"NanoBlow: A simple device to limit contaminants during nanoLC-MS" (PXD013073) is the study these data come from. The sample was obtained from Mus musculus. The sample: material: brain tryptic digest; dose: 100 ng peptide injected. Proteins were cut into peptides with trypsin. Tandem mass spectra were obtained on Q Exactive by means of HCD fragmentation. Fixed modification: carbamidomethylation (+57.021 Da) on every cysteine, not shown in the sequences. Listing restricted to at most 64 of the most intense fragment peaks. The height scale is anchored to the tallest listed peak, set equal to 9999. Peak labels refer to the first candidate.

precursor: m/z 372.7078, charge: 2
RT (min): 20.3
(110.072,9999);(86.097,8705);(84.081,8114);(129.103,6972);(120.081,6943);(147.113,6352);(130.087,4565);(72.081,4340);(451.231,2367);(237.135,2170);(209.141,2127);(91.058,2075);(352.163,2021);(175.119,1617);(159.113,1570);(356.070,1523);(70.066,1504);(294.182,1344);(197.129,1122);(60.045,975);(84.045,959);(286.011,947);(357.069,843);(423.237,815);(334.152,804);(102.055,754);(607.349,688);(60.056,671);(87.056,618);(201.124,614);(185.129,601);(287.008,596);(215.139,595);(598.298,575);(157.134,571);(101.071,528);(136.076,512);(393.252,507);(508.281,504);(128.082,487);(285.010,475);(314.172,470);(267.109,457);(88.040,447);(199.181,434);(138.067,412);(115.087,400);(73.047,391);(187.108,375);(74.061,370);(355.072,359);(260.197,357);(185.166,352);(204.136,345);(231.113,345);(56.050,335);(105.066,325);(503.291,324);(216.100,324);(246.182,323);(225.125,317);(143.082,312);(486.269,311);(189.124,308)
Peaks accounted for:
175.119 → y1
74.061 → a1
60.045 → S immonium
70.066 → P immonium
Putative peptide: TARSPGR
Conf.: low, 45%
Not ruled out: none in contention
Observed mass: 743.401 Da